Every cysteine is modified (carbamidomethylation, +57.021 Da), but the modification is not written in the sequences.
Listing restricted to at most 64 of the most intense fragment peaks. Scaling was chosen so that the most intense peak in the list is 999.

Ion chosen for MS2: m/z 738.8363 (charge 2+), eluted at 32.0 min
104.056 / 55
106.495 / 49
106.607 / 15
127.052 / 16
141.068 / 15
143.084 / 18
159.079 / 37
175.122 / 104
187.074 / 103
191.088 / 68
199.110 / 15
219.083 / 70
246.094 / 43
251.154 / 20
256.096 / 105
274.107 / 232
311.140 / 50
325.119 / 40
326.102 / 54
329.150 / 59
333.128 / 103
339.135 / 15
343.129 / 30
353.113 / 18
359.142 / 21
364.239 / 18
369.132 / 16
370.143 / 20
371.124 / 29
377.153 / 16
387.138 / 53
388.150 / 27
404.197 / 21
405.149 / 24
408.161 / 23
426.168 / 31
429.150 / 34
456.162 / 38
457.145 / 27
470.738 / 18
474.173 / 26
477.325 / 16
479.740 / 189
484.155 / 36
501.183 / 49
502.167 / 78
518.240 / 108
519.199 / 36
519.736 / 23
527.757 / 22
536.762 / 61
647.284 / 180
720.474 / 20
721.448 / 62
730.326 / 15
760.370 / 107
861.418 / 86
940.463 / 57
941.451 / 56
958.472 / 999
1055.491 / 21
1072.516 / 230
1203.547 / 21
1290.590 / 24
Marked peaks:
- y1 +R, 175.12
- y3 +ND, 404.20
- y4 +N, 518.24
- y5 +E, 647.28
- y6 +L, 760.37
- y7 +T, 861.42
- y8 +P, 958.47
- y8++, 479.74
- y9 +N, 1072.52
- y9++, 536.76
- y11 +SM, 1290.59
- b2 +GE, 187.07
- b3 +S, 274.11
- b4 +M, 405.15
- b5 +N, 519.20
- y8-H2O, 940.46
- y8-NH3, 941.45
- y8-H2O++, 470.74
- y9-NH3, 1055.49
- y9-H2O++, 527.76
- b3-H2O, 256.10
- b4-H2O, 387.14
- b5-H2O, 501.18
- b5-NH3, 502.17
- a2, 159.08
- a4, 377.15
- prec-NH3++, 730.33
- int(SM-CO), 191.09
- int(PT), 199.11
- int(SM), 219.08
- int(MN), 246.09
- int(SMN), 333.13
- imm(M), 104.06
Candidates:
* GESMNPTLENNDR (very high, 99%)
Modifications: none; Formula: C57H93N19O25S; Monoisotopic mass: 1475.6311 Da; Source protein: Signal peptidase I (lepB, A0A2R8A1E7); Protein positions: 51-63; Organism: Carnobacterium divergens; Observed mass: 1475.658 Da

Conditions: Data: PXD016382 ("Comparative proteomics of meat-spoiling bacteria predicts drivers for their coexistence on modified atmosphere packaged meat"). Sample details: material: bacterial cells; medium: meat simulation medium; time: exponential growth phase. enzyme=trypsin. How were the spectra acquired? On Q Exactive HF-X, using HCD.